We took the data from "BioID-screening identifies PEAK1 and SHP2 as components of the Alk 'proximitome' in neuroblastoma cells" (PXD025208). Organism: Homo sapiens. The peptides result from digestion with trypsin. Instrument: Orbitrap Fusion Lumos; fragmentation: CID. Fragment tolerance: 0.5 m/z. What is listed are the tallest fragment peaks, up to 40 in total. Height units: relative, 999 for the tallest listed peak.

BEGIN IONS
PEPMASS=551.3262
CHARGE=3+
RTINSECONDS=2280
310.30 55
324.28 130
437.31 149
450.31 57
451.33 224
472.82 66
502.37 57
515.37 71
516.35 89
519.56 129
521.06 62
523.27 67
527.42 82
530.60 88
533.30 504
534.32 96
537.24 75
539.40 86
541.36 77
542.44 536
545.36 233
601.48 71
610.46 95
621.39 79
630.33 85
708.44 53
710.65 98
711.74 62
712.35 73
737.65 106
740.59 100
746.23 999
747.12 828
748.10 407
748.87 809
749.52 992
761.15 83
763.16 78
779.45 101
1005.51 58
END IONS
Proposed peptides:
- [TMTpro]-GREPEASGLK[TMTpro]: 0.90
Modified residues: a TMTpro tag on the N-terminus and a TMTpro tag on K10
Chemical formula: C59[13C]14H124N16[15N]4O22
Calculated mass: 1650.9550 Da
Precursor mass error: +1.1 ppm
Share of listed intensity explained: 14%
Species: Homo sapiens
Neutral mass: 1650.957 Da
Peak labels:
451.33  y1
621.39  y3
708.44  y4
779.45  y5
1005.51  y7
324.28  b3(2+)
437.31  b5(2+)
472.82  b6(2+)
516.35  b7(2+)
601.48  b9(2+)
630.33  b3-17